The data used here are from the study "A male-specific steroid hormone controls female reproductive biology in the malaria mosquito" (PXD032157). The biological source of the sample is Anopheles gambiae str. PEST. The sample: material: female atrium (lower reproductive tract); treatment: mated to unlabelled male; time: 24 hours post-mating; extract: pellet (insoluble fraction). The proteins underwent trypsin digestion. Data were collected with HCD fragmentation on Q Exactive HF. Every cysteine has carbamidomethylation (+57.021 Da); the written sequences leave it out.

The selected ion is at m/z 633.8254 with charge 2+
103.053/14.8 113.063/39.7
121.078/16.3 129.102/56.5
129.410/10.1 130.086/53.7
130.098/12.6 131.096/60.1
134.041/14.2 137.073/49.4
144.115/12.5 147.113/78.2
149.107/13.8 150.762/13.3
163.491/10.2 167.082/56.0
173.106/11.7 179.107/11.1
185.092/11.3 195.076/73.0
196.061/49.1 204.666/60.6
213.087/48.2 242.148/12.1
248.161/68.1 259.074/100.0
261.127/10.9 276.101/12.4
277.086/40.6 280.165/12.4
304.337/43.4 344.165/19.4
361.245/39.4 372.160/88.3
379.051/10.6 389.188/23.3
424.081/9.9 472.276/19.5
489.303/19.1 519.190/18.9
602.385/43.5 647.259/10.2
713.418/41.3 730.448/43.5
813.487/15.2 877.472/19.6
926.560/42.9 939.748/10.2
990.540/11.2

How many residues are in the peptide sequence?
Length: 10 residues.

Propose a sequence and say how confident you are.
EM(ox)LM(ox)QLQLTK
Conf.: 99%

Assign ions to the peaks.
b2-H2O = 259.07; b3-H2O = 372.16; y1 = 147.11; y2 = 248.16; y1-H2O = 129.10; y1-NH3 = 130.09; b2-CH4SO = 213.09; y6 = 730.45; y5 = 602.39; y6-NH3 = 713.42; b2 = 277.09; y3 = 361.25; LM(ox)Q internal = 389.19; y7 = 877.47; y4-NH3 = 472.28; y4 = 489.30; b4-H2O = 519.19; y7-CH4SO = 813.49; M(ox)Q internal = 276.10; QL internal = 242.15; M(ox)L internal = 261.13; b5-H2O = 647.26

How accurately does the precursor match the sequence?
The mass error is +0.2 ppm, as the calculated m/z is 633.8252.

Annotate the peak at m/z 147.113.
m/z: 147.113 | Ion: y1 | Description: the last residue (K), charge 1+

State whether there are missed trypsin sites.
No missed sites.